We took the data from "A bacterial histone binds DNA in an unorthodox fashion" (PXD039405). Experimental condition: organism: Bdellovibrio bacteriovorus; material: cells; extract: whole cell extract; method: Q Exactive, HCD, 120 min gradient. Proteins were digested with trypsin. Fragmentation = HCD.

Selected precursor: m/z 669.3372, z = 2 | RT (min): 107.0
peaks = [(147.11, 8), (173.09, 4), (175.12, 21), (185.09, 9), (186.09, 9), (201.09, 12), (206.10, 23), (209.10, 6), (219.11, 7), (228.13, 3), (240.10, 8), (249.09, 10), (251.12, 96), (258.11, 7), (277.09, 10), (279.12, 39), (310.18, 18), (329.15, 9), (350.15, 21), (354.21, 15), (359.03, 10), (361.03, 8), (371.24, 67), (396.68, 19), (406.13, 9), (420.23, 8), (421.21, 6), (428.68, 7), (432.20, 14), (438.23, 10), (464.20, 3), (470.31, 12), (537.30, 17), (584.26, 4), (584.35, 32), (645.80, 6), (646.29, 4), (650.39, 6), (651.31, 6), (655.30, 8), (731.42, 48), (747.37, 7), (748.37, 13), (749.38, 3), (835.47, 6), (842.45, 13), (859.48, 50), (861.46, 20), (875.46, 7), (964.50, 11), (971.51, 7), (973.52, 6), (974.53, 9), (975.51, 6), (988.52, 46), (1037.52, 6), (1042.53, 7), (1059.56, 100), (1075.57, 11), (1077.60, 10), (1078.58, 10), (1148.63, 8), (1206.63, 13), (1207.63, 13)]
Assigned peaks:
m/z 173.09: int. AE-CO
m/z 175.12: y1+
m/z 201.09: int. AE
m/z 219.11: int. FA
m/z 240.10: int. EQ-H2O
m/z 251.12: a2+
m/z 258.11: int. EQ
m/z 279.12: b2+
m/z 329.15: int. AEQ
m/z 350.15: b3+
m/z 354.21: y3-NH3+
m/z 371.24: y3+
m/z 470.31: y4+
m/z 584.35: y5+
m/z 731.42: y6+
m/z 842.45: y7-NH3+
m/z 859.48: y7+
m/z 988.52: y8+
m/z 1042.53: y9-NH3+
m/z 1059.56: y9+
m/z 1206.63: y10+
m/z 1207.63: y10+ isotope
Assignment: MFAEQFNVPVR [99%]
Explained intensity: 63%
Protein: AMP nucleosidase (B9G79_12580, A0A1Z3NA88)
Position in protein: 38-48
Taxon: Bdellovibrio bacteriovorus
Neutral mass: 1336.660 Da